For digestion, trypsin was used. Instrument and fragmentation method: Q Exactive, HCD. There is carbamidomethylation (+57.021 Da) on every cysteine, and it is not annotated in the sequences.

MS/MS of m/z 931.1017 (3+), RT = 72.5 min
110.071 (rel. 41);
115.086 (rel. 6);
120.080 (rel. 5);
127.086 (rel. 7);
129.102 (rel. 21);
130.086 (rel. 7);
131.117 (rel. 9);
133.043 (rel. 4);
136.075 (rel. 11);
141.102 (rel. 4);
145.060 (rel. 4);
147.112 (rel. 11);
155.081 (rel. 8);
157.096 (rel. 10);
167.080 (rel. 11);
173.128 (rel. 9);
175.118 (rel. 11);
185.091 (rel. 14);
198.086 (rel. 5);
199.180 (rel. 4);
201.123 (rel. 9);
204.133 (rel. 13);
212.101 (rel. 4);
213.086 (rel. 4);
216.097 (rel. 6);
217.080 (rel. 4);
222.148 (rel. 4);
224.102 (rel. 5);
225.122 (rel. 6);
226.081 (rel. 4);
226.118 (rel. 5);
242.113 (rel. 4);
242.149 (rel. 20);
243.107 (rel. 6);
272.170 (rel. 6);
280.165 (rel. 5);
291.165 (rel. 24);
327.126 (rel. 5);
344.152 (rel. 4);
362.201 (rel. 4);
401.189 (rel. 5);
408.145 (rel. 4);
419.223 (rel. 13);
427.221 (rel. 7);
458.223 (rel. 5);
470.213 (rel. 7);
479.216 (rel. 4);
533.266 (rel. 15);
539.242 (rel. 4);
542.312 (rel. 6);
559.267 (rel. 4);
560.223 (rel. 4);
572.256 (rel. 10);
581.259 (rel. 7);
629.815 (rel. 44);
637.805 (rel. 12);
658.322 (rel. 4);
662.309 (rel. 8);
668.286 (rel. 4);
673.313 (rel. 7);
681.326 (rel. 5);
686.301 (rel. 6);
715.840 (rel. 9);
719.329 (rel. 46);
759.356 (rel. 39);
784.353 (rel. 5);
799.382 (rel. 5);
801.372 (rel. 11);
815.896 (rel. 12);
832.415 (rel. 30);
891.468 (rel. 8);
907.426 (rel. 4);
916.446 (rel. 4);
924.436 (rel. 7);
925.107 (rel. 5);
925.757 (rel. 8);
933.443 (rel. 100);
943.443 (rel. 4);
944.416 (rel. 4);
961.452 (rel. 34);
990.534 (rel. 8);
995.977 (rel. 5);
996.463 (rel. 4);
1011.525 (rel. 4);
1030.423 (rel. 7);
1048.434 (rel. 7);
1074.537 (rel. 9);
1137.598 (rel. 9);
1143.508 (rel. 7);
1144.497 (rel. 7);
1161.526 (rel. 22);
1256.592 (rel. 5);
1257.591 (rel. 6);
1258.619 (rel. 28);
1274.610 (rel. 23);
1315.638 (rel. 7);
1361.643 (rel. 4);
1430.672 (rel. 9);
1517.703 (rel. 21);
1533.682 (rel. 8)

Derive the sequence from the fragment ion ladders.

Precursor at m/z 931.1017 and 3+, hence neutral mass 2790.283 Da.

Series: y; read from: C-terminus; start: water plus a proton (19.018):
y1 147.112: +128.094 = K
y2 204.133: +57.021 = G
y3 291.165: +87.032 = S
y4 362.201: +71.036 = A
y5 419.223: +57.022 = G
y6 533.266: +114.043 = N
y7 662.309: +129.043 = E
y8 719.329: +57.020 = G
y9 832.415: +113.086 = L/I
y10 961.452: +129.037 = E
y11 1074.537: +113.085 = L/I
y13 1258.619: +184.082 = maybe P + S; order not shown
y14 1315.638: +57.019 = G
y15 1430.672: +115.034 = tentatively D
y16 1517.703: +87.031 = S
How far from the last y ion to MH+? 1273.59 = a stretch that the mass alone does not identify

b ladder (N-terminus first), start = proton (1.007):
b2 242.149: +241.142 = maybe L/I + Q; order not shown
b4 458.223: +216.074 = maybe D + T, or E + S; order not shown
b5 559.267: +101.044 = T
b6 673.313: +114.046 = N
b7 801.372: +128.059 = Q
b9 1048.434: +247.062 = maybe C(+57.02) + S; order not shown
b10 1161.526: +113.092 = L/I
b11 1274.610: +113.084 = L/I
b12 1361.643: +87.033 = S
b14 1533.682: +172.039 = maybe D + G; order not shown

The steps fix <241.142><216.074>TNQ<247.062>LLS<115.034>G<184.082>LELGENGASGK, where a mass stands for residues that they leave open. I and L are not distinguished.

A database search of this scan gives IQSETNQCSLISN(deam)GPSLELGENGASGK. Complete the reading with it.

- IQ: calculated 241.143, observed 241.142
- SE: calculated 216.075, observed 216.074
- C(cam)S: calculated 247.063, observed 247.062
- N(deam): calculated 115.027, observed 115.034
- PS: calculated 184.085, observed 184.082
Its calculated mass is 2790.298 Da, and the precursor gives 2790.283.

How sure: firm, 99%
Peak assignments:
  127.09 int. GP-CO
  129.10 y1-H2O+
  130.09 y1-NH3+
  133.04 immonium C(cam)
  145.06 int. SG
  147.11 y1+
  155.08 int. GP
  157.10 int. PS-CO
  167.08 int. PS-H2O
  173.13 int. SL-CO
  185.09 int. PS
  198.09 int. QS-H2O
  201.12 int. SL
  204.13 y2+
  216.10 int. QS
  217.08 int. SE
  224.10 int. GPS-H2O
  225.12 b2-NH3+
  242.11 int. GPS
  242.15 b2+
  243.11 int. NQ
  291.17 y3+
  362.20 y4+
  419.22 y5+
  427.22 int. PSLE
  458.22 b4+
  533.27 y6+
  559.27 b5+
  629.82 y13++
  658.32 y14++
  662.31 y7+
  673.31 b6+
  715.84 y15++
  719.33 y8+
  759.36 y16++
  801.37 b7+
  815.90 y17++
  832.42 y9+
  925.11 parent-H2O+++
  943.44 y10-H2O+
  961.45 y10+
  995.98 y20++
  1030.42 b9-H2O+
  1048.43 b9+
  1074.54 y11+
  1143.51 b10-H2O+
  1144.50 b10-NH3+
  1161.53 b10+
  1256.59 b11-H2O+
  1257.59 b11-H2O+ isotope
  1258.62 y13+
  1274.61 b11+
  1315.64 y14+
  1361.64 b12+
  1430.67 y15+
  1517.70 y16+
  1533.68 b14+